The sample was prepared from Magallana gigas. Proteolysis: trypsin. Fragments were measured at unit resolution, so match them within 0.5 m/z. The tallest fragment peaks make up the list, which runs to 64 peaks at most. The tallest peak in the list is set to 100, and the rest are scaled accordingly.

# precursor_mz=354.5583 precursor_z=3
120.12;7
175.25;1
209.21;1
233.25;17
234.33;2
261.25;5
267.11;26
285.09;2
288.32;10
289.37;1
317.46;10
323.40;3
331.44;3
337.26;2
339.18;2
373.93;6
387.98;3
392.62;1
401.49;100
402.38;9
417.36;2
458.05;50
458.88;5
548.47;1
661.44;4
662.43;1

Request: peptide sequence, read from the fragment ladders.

The precursor has m/z 354.5583 and charge 3+, which gives a neutral mass of 1060.653 Da.

For the y series, read from the C-terminus and start from water plus a proton (19.018):
y1 175.25: +156.23 = R
y2 288.32: +113.07 = L/I
y4 548.47: +260.15 = possibly E + M, or F + L/I, or L/I + M(+15.99), or P + Y
Spacing between the final y ion and MH+: 513.19 = an unread stretch

b series, read from the N-terminus, starting from a proton (1.007):
b2 261.25: +260.24 = possibly E + M, or F + L/I, or L/I + M(+15.99), or P + Y
b3 417.36: +156.11 = R
b5 661.44: +244.08 = possibly D + E, or F + P, or L/I + M, or M(+15.99) + P
MH+ less water exceeds the last b ion by 382.21, corresponding to an unread stretch

Given the precursor mass, the b ion at 417.36 and the y ion at 548.47 break bonds that are 96.84 apart: P
Given the precursor mass, the b ion at 661.44 and the y ion at 548.47 break bonds that are 147.24 apart: F
Given the precursor mass, the b ion at 661.44 and the y ion at 288.32 break bonds that are 112.91 apart: L/I

Result: <gap 260.24>RPFLLR, incomplete where a mass is shown. Any L could be I.

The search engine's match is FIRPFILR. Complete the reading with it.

FI weighs 260.152, for the gap of 260.24.
Total: 1060.655 Da calculated, 1060.653 Da from the precursor.

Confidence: confident, 99%
Peak identities: {"175.25": "y1", "233.25": "a2", "261.25": "b2", "288.32": "y2", "323.40": "y5++", "331.44": "b5++", "387.98": "b6++", "401.49": "y6++ or y3", "417.36": "b3", "458.05": "y7++", "548.47": "y4", "661.44": "b5", "662.43": "b5 isotope"}